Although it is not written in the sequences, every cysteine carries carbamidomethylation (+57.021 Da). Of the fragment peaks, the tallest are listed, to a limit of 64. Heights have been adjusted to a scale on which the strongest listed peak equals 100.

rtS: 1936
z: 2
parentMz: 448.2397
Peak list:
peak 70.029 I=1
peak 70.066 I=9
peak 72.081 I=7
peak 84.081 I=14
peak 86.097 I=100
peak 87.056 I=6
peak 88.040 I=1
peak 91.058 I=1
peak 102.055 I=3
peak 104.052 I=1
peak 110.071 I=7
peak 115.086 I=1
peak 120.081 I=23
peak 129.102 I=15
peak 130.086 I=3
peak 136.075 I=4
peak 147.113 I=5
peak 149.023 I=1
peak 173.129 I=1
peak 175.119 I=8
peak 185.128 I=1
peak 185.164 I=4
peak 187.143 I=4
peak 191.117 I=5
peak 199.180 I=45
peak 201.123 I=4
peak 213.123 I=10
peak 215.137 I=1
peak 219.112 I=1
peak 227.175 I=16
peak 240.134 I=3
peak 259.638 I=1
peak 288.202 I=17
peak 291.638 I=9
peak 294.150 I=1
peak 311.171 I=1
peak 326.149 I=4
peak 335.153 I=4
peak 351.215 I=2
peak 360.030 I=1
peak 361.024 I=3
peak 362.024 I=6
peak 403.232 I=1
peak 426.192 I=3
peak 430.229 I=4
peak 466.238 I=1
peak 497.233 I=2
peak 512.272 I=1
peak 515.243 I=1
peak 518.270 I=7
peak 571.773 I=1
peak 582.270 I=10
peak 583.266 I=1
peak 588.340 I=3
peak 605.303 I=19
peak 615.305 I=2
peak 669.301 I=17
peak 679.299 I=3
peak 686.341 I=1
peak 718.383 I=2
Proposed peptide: LLSPM[+15.9949]YR (fair)
Precursor neutral mass: 894.465 Da
Ions assigned: 70.066 -> imm. P, 86.097 -> imm. L/I, 104.052 -> imm. M, 136.075 -> imm. Y, 173.129 -> internal-LS-CO, 175.119 -> y1+, 199.180 -> a2+, 201.123 -> internal-LS, 227.175 -> b2+, 259.638 -> y4-CH4SO++, 291.638 -> y4++, 326.149 -> y5-H2O++, 335.153 -> y5++, 518.270 -> y4-CH4SO+, 582.270 -> y4+, 605.303 -> y5-CH4SO+, 669.301 -> y5+, 718.383 -> y6-CH4SO+

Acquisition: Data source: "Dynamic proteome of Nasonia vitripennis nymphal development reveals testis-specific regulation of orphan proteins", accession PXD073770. The origin of the sample is Nasonia vitripennis. The digest was prepared with trypsin. Source instrument: Q Exactive HF.